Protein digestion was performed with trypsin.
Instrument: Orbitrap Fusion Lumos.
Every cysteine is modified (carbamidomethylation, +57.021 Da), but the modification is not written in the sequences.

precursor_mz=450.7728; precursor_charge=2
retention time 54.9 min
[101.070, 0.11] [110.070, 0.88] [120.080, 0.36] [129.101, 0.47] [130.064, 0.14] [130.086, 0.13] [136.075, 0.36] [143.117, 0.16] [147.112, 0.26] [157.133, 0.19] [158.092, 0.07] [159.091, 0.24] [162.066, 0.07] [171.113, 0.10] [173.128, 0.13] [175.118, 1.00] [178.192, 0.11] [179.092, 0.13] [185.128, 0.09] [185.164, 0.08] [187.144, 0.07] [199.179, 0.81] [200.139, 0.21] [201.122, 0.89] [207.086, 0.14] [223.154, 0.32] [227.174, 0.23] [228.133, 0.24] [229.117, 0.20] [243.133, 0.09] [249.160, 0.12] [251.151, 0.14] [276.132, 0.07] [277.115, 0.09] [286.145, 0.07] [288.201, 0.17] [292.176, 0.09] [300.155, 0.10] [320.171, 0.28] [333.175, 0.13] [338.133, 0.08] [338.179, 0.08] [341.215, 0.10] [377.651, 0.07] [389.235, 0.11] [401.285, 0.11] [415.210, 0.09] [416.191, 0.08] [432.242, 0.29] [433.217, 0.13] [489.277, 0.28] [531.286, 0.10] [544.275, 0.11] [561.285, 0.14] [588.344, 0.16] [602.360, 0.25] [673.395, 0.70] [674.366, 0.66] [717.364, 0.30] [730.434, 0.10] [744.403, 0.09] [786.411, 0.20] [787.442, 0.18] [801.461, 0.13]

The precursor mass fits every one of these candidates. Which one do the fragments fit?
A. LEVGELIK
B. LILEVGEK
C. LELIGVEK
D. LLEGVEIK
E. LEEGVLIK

Choose B, LILEVGEK. Matched b and y ions by option: 3 for A, 7 for B, 4 for C, 5 for D and 3 for E.

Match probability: 99%
Assigned peaks: y1-H2O 129.101, y1-NH3 130.086, y1 147.112, a2 199.179, b2 227.174, y3 333.175, y4 432.242, y5 561.285, y6 674.366, y7 787.442